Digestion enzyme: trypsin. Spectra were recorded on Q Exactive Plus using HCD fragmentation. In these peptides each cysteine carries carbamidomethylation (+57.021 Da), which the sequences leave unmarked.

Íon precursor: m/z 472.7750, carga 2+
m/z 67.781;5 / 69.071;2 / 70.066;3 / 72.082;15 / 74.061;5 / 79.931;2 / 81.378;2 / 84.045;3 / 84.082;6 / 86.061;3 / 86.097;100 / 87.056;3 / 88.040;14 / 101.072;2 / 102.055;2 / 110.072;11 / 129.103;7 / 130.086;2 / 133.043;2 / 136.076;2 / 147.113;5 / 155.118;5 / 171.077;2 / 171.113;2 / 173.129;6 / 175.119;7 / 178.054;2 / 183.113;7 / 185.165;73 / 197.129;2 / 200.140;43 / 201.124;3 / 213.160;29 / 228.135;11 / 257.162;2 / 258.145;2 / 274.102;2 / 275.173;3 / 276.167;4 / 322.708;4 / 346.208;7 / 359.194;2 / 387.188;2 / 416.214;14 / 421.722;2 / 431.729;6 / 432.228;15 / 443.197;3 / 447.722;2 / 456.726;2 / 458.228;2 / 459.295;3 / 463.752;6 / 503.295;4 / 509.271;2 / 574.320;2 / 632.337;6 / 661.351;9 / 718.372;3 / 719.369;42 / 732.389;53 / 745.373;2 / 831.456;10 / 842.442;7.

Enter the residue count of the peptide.
A total of 9 residues.

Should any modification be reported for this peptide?
No modification to report.

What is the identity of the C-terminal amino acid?
Lysine, symbol K.

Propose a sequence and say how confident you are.
1. IVASDIAQK (confidence 99%)

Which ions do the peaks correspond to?
72.082: imm(V); 84.045: imm(Q-NH3); 84.082: imm(K-NH3); 86.097: imm(L/I); 88.040: imm(D); 101.072: imm(Q); 129.103: y1-H2O+; 130.086: y1-NH3+; 147.113: y1+; 171.113: internal-VA; 185.165: a2+; 213.160: b2+; 257.162: y2-H2O+; 258.145: y2-NH3+; 274.102: internal-ASD; 275.173: y2+; 346.208: y3+; 387.188: internal-ASDI; 459.295: y4+; 574.320: y5+; 661.351: y6+; 732.389: y7+; 831.456: y8+

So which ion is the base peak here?
That peak, m/z 86.097, is imm(L/I): the immonium ion of leucine or isoleucine.

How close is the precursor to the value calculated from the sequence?
Computed m/z 472.7742, giving +1.7 ppm error.

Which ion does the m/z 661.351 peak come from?
The ion y6+ accounts for m/z 661.351: the last 6 residues (SDIAQK), charge 1+.

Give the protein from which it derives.
Innexin (WBGene00100695, A0A8R1U9D7, Pristionchus pacificus), residues 339 to 347.